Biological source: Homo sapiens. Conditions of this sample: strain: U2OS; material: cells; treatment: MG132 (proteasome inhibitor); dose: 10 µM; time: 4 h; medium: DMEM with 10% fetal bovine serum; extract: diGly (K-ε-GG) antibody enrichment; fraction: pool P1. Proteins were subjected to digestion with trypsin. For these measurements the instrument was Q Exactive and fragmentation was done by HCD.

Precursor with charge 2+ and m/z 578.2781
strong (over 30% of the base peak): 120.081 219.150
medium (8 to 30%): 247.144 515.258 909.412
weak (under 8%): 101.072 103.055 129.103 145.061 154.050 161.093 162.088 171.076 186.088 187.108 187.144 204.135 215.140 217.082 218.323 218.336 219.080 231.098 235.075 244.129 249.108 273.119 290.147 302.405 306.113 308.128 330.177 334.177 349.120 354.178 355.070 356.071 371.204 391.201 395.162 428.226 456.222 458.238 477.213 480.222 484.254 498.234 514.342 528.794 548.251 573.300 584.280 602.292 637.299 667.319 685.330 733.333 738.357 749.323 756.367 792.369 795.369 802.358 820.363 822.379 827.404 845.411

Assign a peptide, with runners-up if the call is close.
FVSGQK[GG]SM[Oxidation]AA (prob. 0.99)

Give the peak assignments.
161.093 (y2), 308.128 (y3), 395.162 (y4), 637.299 (y5), 822.379 (y7), 909.412 (y8), 247.144 (b2), 334.177 (b3), 391.201 (b4), 498.234 (b8 2+), 244.129 (y3-CH4SO), 573.300 (y5-CH4SO), 845.411 (y8-CH4SO), 219.150 (a2), 145.061 (internal-SG), 186.088 (internal-GQ), 187.108 (internal-VS), 219.080 (internal-M[Oxidation]A), 235.075 (internal-SM[Oxidation]), 273.119 (internal-SGQ), 306.113 (internal-SM[Oxidation]A), 330.177 (internal-K[GG]S), 371.204 (internal-QK[GG]), 428.226 (internal-GQK[GG]), 458.238 (internal-QK[GG]S), 477.213 (internal-K[GG]SM[Oxidation]), 515.258 (internal-SGQK[GG]), 548.251 (internal-K[GG]SM[Oxidation]A), 101.072 (imm(Q)), 120.081 (imm(F))